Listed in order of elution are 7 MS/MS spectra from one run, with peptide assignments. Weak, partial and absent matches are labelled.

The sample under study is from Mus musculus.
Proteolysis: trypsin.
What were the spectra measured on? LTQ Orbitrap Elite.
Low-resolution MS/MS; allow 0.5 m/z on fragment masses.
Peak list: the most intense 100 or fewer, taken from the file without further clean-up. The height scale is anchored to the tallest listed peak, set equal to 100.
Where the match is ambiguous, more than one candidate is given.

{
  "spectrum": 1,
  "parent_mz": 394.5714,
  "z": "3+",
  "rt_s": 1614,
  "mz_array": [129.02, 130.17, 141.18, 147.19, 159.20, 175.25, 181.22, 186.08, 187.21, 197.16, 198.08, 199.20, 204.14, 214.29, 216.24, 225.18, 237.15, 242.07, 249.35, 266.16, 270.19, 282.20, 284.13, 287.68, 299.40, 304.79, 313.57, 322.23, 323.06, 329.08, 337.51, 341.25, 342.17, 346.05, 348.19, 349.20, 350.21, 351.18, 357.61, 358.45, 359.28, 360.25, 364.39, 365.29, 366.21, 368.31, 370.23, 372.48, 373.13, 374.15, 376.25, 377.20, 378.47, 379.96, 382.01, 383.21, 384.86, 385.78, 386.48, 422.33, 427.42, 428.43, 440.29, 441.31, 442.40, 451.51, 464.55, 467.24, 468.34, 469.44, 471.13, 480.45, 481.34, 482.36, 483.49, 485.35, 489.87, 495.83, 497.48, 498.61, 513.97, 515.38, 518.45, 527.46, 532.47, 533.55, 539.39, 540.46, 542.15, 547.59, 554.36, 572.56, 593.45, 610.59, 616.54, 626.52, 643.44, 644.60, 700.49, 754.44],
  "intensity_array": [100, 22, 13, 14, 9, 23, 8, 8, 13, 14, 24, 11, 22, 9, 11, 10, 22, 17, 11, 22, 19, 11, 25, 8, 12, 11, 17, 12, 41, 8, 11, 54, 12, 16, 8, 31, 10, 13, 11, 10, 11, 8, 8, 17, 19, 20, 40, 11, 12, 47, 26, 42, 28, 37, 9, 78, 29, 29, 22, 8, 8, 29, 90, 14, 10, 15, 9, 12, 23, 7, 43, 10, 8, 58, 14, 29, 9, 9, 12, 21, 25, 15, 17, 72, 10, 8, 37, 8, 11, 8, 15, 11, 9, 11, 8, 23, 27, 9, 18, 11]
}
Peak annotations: nothing assigned
Peptide: unknown

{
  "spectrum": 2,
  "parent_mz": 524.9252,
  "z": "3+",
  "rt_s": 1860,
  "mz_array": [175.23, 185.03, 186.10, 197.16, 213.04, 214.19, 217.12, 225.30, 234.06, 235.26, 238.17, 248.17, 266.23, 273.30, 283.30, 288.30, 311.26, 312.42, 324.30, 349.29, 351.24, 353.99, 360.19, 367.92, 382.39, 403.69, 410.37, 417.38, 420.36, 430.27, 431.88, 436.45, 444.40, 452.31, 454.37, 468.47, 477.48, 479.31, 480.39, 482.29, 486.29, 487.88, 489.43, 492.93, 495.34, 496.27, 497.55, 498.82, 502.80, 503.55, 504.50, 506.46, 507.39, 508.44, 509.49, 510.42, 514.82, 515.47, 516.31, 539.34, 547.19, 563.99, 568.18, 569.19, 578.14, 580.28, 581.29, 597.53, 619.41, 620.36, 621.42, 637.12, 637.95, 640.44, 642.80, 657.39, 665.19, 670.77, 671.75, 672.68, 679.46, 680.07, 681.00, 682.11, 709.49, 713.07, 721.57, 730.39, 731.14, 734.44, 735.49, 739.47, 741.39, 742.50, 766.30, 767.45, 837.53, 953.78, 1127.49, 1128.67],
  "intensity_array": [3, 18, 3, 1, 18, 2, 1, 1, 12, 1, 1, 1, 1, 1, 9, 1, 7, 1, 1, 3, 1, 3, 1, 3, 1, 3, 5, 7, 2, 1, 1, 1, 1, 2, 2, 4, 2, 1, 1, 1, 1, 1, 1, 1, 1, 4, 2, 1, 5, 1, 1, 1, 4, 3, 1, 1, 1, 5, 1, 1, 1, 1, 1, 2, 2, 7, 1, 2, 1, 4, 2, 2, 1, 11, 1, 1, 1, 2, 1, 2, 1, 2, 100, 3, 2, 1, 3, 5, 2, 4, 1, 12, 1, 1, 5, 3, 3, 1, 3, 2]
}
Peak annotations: {"234.06": "y2", "349.29": "y3", "175.23": "y3^2", "620.36": "y6", "681.00": "y12^2", "730.39": "y13^2", "213.04": "b2", "515.47": "b5", "185.03": "a2", "516.31": "b5 iso1", "621.42": "y6 iso1"}
Peptide: IVSSKDYC[Carbamidomethyl]VTAN[Deamidated]SK
Conf.: near certain
Competing matches: n/a

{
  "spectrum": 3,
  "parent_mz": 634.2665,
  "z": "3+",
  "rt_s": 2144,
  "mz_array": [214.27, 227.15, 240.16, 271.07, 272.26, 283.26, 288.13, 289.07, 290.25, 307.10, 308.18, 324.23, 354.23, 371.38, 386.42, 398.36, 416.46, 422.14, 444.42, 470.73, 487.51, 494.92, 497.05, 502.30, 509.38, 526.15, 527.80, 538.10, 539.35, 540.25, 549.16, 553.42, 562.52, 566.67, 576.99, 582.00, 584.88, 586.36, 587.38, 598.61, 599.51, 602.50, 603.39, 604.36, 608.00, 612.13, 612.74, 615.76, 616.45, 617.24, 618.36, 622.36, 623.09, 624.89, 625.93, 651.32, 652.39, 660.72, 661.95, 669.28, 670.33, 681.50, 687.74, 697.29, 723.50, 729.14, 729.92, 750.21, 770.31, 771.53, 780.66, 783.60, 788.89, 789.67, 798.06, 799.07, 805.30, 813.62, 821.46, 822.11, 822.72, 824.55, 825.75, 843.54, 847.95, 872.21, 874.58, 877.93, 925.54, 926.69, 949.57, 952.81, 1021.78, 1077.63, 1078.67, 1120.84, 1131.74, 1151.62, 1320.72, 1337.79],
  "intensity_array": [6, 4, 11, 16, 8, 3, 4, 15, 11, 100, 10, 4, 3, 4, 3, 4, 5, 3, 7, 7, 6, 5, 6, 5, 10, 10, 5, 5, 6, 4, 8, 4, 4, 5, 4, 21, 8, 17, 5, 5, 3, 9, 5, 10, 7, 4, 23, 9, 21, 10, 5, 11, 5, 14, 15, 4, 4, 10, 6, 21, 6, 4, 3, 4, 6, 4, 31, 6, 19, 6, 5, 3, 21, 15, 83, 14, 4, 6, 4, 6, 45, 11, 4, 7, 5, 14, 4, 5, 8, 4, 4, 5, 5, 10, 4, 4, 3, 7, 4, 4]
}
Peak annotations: {"307.10": "y2", "422.14": "y3", "509.38": "y4", "669.28": "y5", "770.31": "y6", "1077.63": "y8", "539.35": "y8^2", "660.72": "y10^2", "822.72": "y12^2", "872.21": "y13^2", "582.00": "y13^3", "824.55": "b7", "798.06": "b13^2", "877.93": "b14^2", "289.07": "y2-H2O", "240.16": "b3-H2O", "788.89": "b13-H2O^2", "670.33": "y5 iso1", "1078.67": "y8 iso1"}
Peptide: GTVWHKDC[Carbamidomethyl]FTC[Carbamidomethyl]SN[Deamidated]C[Carbamidomethyl]K
Conf.: near certain
Competing matches: n/a

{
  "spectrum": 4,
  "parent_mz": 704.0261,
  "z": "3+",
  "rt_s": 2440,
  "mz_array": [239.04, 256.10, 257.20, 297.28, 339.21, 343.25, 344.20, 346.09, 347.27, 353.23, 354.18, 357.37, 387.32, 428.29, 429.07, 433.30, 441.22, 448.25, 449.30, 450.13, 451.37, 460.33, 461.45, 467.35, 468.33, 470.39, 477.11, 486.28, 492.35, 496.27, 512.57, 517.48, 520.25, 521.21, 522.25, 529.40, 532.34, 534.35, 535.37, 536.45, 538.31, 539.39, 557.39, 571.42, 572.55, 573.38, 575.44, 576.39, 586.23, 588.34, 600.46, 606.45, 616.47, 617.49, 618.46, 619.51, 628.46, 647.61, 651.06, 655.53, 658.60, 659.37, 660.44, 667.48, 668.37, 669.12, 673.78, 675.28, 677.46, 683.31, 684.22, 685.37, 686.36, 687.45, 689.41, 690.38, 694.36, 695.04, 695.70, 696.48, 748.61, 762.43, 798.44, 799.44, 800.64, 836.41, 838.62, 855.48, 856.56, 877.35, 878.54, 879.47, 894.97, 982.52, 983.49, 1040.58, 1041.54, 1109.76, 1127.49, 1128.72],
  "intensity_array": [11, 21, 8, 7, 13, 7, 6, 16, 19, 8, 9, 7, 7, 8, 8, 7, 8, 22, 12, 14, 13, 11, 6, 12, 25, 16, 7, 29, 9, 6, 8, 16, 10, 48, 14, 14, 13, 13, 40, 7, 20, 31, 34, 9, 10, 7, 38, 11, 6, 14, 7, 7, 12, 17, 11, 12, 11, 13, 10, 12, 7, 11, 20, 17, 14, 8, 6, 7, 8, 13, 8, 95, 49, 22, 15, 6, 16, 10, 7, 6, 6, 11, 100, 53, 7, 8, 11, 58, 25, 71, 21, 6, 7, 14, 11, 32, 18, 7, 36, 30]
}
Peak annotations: nothing assigned
Peptide: not identified

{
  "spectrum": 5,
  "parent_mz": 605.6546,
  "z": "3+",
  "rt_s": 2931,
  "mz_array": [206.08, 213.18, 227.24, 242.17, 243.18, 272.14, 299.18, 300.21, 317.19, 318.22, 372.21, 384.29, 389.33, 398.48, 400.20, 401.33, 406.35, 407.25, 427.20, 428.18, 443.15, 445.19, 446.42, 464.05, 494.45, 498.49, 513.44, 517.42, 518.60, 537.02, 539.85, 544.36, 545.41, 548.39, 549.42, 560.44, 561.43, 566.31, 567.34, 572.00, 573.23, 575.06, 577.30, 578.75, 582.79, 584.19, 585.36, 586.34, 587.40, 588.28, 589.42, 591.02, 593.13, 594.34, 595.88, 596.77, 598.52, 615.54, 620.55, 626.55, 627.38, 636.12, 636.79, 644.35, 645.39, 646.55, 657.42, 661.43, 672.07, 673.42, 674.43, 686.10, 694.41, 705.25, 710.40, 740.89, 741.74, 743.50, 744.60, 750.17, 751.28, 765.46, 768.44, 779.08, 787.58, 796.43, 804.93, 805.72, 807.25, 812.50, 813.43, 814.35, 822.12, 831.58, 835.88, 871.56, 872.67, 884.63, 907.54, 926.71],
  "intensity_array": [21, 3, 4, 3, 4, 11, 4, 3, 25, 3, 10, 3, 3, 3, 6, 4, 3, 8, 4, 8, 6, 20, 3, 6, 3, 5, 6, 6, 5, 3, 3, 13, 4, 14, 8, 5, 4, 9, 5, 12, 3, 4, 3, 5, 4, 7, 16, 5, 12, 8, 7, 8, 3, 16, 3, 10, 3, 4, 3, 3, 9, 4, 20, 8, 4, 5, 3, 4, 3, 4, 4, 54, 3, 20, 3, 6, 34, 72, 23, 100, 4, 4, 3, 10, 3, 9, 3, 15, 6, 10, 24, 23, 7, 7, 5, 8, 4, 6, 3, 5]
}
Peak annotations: {"517.42": "y4", "743.50": "y6", "871.56": "y7", "572.00": "y10^2", "636.79": "y11^2", "686.10": "y12^2", "750.17": "y13^2", "317.19": "b2", "445.19": "b3", "544.36": "b4", "673.42": "b5", "585.36": "b10^2", "627.38": "y11-H2O^2", "299.18": "b2-H2O", "813.43": "b7-H2O", "407.25": "b7-H2O^2", "545.41": "b4 iso1", "744.60": "y6 iso1", "872.67": "y7 iso1"}
Peptide: [Carbamidomethyl]-MQQVEASLQPETLRK
Conf.: toss-up
Competing matches: M[Carbamidomethyl]QQVEASLQPETLRK, long shot

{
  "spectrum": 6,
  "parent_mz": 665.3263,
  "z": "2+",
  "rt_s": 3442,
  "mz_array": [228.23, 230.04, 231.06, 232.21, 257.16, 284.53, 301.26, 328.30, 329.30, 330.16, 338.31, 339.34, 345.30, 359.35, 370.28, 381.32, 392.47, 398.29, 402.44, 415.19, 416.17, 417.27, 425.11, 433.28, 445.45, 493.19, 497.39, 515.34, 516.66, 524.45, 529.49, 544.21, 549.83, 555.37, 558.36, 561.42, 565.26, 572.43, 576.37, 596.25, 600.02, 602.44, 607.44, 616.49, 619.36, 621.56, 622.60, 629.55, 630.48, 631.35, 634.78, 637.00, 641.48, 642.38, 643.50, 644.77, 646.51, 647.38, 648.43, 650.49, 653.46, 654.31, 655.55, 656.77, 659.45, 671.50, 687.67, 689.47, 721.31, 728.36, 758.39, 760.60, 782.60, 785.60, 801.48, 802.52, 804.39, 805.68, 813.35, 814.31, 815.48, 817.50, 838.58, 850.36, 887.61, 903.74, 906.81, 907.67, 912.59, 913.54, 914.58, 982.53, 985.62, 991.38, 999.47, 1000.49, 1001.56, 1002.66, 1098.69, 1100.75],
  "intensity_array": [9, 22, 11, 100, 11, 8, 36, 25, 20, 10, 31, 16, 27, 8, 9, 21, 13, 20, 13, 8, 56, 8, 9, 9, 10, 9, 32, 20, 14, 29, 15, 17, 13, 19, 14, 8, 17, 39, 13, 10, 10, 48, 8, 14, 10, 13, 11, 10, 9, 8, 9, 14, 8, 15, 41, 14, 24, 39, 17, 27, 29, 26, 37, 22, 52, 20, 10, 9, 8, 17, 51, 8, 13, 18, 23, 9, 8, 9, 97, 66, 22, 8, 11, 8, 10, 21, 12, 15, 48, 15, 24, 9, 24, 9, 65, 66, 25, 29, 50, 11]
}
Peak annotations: {"232.21": "y2", "345.30": "y3", "416.17": "y4", "602.44": "y6", "659.45": "y7", "758.39": "y8", "887.61": "y9", "1002.66": "y10", "257.16": "b2", "328.30": "b3", "572.43": "b5", "671.50": "b6", "728.36": "b7", "914.58": "b9", "1098.69": "b11", "398.29": "y4-H2O", "555.37": "b5-NH3", "653.46": "b6-H2O", "415.19": "a4", "985.62": "b10 or y10-NH3", "417.27": "y4 iso1"}
Peptide: [Carbamyl]-VNADEVGGEALGR
Conf.: likely
Competing matches: n/a

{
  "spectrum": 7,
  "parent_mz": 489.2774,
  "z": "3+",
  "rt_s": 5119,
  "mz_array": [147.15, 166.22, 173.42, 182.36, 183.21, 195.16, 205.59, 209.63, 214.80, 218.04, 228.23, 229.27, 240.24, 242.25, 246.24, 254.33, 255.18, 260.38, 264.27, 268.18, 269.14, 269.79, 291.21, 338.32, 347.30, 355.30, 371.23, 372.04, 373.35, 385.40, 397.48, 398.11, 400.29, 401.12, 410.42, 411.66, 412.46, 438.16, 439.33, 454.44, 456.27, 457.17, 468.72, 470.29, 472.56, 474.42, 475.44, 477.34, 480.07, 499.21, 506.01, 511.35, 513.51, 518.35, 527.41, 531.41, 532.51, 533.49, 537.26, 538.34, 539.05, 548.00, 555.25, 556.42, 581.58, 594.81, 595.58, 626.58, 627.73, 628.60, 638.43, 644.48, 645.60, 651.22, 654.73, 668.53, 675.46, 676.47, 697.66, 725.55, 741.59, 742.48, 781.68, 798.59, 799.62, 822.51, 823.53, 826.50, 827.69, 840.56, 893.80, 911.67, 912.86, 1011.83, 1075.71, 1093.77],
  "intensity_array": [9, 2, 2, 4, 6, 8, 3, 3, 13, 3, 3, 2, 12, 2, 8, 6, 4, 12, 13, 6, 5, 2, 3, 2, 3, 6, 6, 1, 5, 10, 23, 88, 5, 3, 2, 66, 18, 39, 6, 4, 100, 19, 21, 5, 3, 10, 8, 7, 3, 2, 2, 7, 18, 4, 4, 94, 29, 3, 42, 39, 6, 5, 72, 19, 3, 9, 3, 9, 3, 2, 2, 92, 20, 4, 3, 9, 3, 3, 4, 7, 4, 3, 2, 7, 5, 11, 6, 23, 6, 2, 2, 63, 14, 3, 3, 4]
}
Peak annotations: {"147.15": "y1", "260.38": "y2", "373.35": "y3", "474.42": "y4", "531.41": "y5", "644.48": "y6", "798.59": "y8", "911.67": "y9", "506.01": "y10^2", "195.16": "b2", "456.27": "b4", "555.25": "b5", "668.53": "b6", "822.51": "b8", "411.66": "b8^2", "468.72": "b9^2", "242.25": "y2-H2O", "626.58": "y6-H2O", "438.16": "b4-H2O", "537.26": "b5-H2O", "594.81": "b12-H2O^2", "439.33": "b4-H2O iso1", "457.17": "b4 iso1", "532.51": "y5 iso1", "627.73": "y6-H2O iso1", "645.60": "y6 iso1", "823.53": "b8 iso1", "912.86": "y9 iso1"}
Peptide: HGC[Carbamidomethyl]TVLT[Dehydrated]ALGTILK
Conf.: likely
Competing matches: n/a